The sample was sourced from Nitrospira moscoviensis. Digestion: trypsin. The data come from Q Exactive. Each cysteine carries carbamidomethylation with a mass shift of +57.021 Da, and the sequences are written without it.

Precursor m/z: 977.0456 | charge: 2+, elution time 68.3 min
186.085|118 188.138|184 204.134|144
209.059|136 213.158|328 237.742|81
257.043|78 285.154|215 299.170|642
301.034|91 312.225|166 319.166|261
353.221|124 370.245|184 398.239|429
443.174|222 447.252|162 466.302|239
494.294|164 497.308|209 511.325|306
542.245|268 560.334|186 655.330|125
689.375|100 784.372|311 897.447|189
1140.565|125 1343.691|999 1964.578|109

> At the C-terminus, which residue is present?
Lysine, symbol K.

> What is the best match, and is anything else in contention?
LGQVLVPTEDVIEIKDGK
Probability correct: 99%

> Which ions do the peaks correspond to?
mz,ion
186.085,GQ internal
204.134,y2+
213.158,VL internal
285.154,GQV internal
299.170,b3+
312.225,VLV internal
319.166,y3+
370.245,a4+
398.239,b4+
443.174,PTED internal
447.252,y4+
494.294,b5-NH3+
511.325,b5+
542.245,PTEDV internal
560.334,y5+
655.330,PTEDVI internal
689.375,y6+
1343.691,y12+

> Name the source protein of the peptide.
Transcription termination/antitermination protein NusG (nusG, A0A0K2G9J3), residues 35 to 52.

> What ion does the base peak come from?
The signal at m/z 1343.691 corresponds to y12+, namely the last 12 residues (PTEDVIEIKDGK), charge 1+.